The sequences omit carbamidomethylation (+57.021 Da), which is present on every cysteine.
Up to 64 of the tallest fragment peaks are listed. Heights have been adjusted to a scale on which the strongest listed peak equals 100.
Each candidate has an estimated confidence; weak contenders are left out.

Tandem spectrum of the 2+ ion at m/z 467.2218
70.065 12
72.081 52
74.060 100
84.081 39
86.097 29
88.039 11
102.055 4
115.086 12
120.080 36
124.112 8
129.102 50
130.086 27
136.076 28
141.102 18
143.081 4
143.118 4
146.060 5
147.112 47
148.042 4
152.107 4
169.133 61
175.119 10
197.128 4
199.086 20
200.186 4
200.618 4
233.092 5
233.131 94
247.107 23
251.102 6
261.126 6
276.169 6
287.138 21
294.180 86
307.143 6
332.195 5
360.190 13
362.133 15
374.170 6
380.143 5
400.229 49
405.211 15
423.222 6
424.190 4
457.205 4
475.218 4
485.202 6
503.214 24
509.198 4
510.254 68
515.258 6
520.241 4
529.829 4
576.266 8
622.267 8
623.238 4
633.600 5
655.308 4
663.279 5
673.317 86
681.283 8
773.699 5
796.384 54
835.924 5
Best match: M(ox)IYSEFK, very high
PTMs: oxidation on M1 | Formula: C43H64N8O13S | Precursor error: -2.5 ppm | Matched intensity: 54% | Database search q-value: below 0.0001 | Observed mass: 932.429 Da
Assignments:
- 84.081: Imm-K-NH3
- 86.097: Imm-L/I
- 102.055: Imm-E
- 120.080: Imm-F
- 129.102: y1-H2O
- 130.086: y1-NH3
- 136.076: Imm-Y
- 147.112: y1
- 197.128: b2-CH4SO
- 233.092: int YS-H2O
- 233.131: a2
- 251.102: int YS
- 261.126: b2
- 276.169: y2-H2O
- 294.180: y2
- 360.190: b3-CH4SO
- 362.133: int YSE-H2O
- 380.143: int YSE
- 405.211: y3-H2O
- 423.222: y3
- 424.190: b3
- 510.254: y4
- 576.266: b5-CH4SO
- 655.308: y5-H2O
- 673.317: y5

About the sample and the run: Source organism: Schistosoma mansoni. The proteins had been digested by trypsin. The experiment used Q Exactive HF as its mass spectrometer.